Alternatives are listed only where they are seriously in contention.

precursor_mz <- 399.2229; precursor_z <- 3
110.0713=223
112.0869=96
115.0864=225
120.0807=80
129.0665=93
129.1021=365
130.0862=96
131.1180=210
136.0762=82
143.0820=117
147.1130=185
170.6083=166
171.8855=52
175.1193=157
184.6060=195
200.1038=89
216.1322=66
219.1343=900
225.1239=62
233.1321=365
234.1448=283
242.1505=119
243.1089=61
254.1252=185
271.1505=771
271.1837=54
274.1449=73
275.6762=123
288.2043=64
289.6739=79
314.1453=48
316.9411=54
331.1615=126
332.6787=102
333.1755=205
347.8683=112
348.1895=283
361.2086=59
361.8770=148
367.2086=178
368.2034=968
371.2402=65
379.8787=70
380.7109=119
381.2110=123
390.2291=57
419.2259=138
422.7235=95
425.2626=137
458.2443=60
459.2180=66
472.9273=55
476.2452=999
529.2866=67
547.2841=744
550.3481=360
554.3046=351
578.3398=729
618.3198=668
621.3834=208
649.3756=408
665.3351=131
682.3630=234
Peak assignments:
y1 147.1130
y2 234.1448
y3 348.1895
y4 419.2259
y5 476.2452
y6 547.2841
y6++ 274.1449
y7 618.3198
y11+++ 361.2086
b2 271.1505
b3 368.2034
b3++ 184.6060
b4++ 233.1321
b5 578.3398
b5++ 289.6739
b6 649.3756
y1-H2O 129.1021
y1-NH3 130.0862
y2-H2O 216.1322
y3-NH3 331.1615
y5-NH3 459.2180
b2-NH3 254.1252
b8-NH3++ 380.7109
a5 550.3481
a6 621.3834
int(AA-CO) 115.0864
int(AG) 129.0665
int(AA) 143.0820
int(AAG) 200.1038
int(GAN) 243.1089
int(AGAN) 314.1453
Imm-R-NH3 112.0869
Leading candidate: NRPPLAAGANSK
Chance of being right: 99%
PTMs: none; Molecular formula: C50H86N18O16; Error: -0.0 ppm; Source protein: Lamina-associated polypeptide 2, isoforms alpha/zeta (Tmpo, Q61033); Protein positions: 49-60; Neutral mass: 1194.647 Da

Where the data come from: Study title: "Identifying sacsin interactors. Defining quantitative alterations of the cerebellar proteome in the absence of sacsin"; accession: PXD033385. The study covers Homo sapiens and Mus musculus. Recorded for this sample: strain: C57BL/6; material: cerebellum; genotype: wild type; extract: whole tissue lysate (8 M urea); method: Orbitrap Exploris 480. The digest was prepared with trypsin. Spectra were acquired by HCD fragmentation.